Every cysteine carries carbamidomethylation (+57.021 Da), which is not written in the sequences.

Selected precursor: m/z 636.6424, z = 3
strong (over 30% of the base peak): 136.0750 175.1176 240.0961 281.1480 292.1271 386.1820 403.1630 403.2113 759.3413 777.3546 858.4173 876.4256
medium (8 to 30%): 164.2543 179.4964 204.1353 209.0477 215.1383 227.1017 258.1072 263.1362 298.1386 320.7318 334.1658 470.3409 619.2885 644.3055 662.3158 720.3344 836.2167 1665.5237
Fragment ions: 175.1176 (y1 +R), 403.2113 (y3 +PM), 619.2885 (y5 +SE), 720.3344 (y6 +T), 777.3546 (y7 +G), 876.4256 (y8 +V), 258.1072 (b2 +EQ), 662.3158 (b5 +YQL), 386.1820 (y3-17), 759.3413 (y7-18), 858.4173 (y8-18), 240.0961 (b2-18), 403.1630 (b3-18), 644.3055 (b5-18), 227.1017 (EP internal), 292.1271 (QY internal), 136.0750 (immonium Y)
Putative peptide: EQYQLEQLVGTSEPMR
Estimated confidence: very strong
Elemental formula: C81H130N22O29S; Theoretical neutral mass: 1906.9095 Da; Error: -2.2 ppm; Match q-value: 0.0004; Species: Nitrospira moscoviensis; Order not shown by the fragments: E1-Q2, Y3-L5, E6-L8, S12-E13, P14-M15

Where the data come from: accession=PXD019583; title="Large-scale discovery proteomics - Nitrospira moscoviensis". Taxonomy: Nitrospira moscoviensis. The sample: run type: fraction series; strain: M-1; genome: NZ_CP011801.1; material: cells; medium: NOB mineral salts medium with nitrite; setting: membrane bioreactor, steady state; extract: soluble protein fraction, high pH reversed-phase fractionated; fraction: high pH fraction 3. Protease: trypsin. Acquired on Q Exactive.